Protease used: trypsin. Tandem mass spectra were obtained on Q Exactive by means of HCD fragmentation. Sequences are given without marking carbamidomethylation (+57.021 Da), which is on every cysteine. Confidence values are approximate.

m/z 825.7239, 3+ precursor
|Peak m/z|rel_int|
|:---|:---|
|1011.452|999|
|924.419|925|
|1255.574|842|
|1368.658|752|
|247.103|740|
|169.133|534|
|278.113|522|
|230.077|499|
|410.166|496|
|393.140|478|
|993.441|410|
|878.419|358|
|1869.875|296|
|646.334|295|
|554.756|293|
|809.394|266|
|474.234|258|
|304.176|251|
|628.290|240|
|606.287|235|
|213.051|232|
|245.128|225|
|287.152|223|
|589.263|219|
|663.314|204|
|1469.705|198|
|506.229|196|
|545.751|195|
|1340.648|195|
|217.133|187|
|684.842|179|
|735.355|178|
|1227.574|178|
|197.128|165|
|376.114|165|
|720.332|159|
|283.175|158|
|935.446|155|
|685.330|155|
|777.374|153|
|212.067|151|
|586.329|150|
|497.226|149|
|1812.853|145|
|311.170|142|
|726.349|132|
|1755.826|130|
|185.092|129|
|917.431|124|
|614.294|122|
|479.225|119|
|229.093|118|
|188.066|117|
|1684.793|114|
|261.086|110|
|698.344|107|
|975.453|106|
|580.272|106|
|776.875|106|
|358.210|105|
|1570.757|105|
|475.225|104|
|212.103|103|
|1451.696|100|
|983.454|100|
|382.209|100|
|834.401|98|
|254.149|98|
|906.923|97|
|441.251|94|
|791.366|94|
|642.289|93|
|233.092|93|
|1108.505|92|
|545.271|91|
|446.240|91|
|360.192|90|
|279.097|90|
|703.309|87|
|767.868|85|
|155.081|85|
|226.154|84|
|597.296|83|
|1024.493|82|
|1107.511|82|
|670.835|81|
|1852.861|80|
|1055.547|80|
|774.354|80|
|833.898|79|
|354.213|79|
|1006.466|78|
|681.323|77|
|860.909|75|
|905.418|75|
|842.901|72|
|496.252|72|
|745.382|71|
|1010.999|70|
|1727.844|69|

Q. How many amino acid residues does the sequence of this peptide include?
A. 23 amino acid residues.

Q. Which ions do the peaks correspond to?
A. 247.10 -> y2; 410.17 -> y3; 606.29 -> y5; 663.31 -> y6; 720.33 -> y7; 791.37 -> y8; 905.42 -> y9; 1006.47 -> y10; 1107.51 -> y11; 304.18 -> b2; 646.33 -> b6; 809.39 -> b7; 924.42 -> b8; 1011.45 -> b9; 506.23 -> b9^2+; 1108.51 -> b10; 554.76 -> b10^2+; 1255.57 -> b11; 628.29 -> b11^2+; 1368.66 -> b12; 1469.71 -> b13; 735.36 -> b13^2+; 1570.76 -> b14; 1684.79 -> b15; 842.90 -> b15^2+; 1755.83 -> b16; 878.42 -> b16^2+; 1812.85 -> b17; 906.92 -> b17^2+; 1869.88 -> b18; 935.45 -> b18^2+; 229.09 -> y2-H2O; 230.08 -> y2-NH3; 393.14 -> y3-NH3; 589.26 -> y5-NH3; 703.31 -> y7-NH3; 287.15 -> b2-NH3; 993.44 -> b9-H2O; 497.23 -> b9-H2O^2+; 545.75 -> b10-H2O^2+; 1451.70 -> b13-H2O; 726.35 -> b13-H2O^2+; 776.88 -> b14-H2O^2+; 777.37 -> b14-NH3^2+; 833.90 -> b15-H2O^2+; 1852.86 -> b18-NH3; 975.45 -> b19-NH3^2+; 1024.49 -> b20-H2O^2+; 983.45 -> a9; 1227.57 -> a11; 1727.84 -> a16; 155.08 -> int. GP; 169.13 -> int. PV-CO; 185.09 -> int. PS; 197.13 -> int. PV; 212.10 -> int. GGP; 217.13 -> int. PF-CO; 245.13 -> int. PF; 254.15 -> int. GPV; 278.11 -> int. YN; 279.10 -> int. YD; 311.17 -> int. GGPV; 358.21 -> int. PFL; 360.19 -> int. PVY; 474.23 -> int. PVYN; 834.40 -> b15-H2O^2+ iso1

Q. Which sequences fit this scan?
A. FRPSSAYDSPFLTTNAGGPVYNN
Match confidence: 99%